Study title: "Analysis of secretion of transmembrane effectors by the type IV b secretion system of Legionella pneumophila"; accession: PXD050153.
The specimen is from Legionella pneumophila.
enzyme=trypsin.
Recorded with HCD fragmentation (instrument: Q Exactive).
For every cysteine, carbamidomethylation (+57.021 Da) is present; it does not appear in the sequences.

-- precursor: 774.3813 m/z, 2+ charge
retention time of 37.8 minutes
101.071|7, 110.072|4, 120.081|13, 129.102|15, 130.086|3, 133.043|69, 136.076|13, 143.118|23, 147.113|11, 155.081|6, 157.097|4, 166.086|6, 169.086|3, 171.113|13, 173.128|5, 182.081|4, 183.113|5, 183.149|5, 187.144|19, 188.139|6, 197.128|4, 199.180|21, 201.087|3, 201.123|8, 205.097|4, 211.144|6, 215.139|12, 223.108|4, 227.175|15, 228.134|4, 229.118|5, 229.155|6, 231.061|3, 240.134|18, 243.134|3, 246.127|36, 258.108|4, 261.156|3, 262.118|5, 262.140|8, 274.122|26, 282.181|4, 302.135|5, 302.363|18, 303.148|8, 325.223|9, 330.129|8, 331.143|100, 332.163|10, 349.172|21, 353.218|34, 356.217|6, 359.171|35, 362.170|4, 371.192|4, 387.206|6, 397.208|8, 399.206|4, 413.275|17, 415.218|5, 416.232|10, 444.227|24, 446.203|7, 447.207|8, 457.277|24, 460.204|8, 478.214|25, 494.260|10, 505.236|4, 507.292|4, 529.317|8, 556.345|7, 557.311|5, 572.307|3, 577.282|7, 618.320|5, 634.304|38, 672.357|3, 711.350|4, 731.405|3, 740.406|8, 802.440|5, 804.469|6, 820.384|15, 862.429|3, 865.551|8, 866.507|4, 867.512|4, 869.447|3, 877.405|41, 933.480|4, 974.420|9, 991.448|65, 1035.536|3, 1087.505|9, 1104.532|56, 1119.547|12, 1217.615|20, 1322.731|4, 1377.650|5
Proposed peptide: GLCIINGWGVESDK
ID confidence: very strong
Calculated monoisotopic mass: 1546.7450 Da
Matched intensity: 60%
Precursor neutral mass: 1546.748 Da
Order taken from the database: G1-L2
Annotation: 147.113 (y1) | 262.140 (y2) | 349.172 (y3) | 478.214 (y4) | 577.282 (y5) | 634.304 (y6) | 820.384 (y7) | 877.405 (y8) | 991.448 (y9) | 1104.532 (y10) | 1217.615 (y11) | 1377.650 (y12) | 171.113 (b2) | 331.143 (b3) | 444.227 (b4) | 557.311 (b5) | 129.102 (y1-H2O) | 130.086 (y1-NH3) | 460.204 (y4-H2O) | 974.420 (y9-NH3) | 1087.505 (y10-NH3) | 711.350 (b7-NH3) | 143.118 (a2) | 303.148 (a3) | 416.232 (a4) | 529.317 (a5) | 157.097 (internal-GV) | 199.180 (internal-II-CO) | 201.123 (internal-VE-CO) | 227.175 (internal-II) | 228.134 (internal-IN) | 229.118 (internal-VE) | 246.127 (internal-LC-CO) | 274.122 (internal-LC) | 387.206 (internal-LCI) | 133.043 (Imm-C(cam))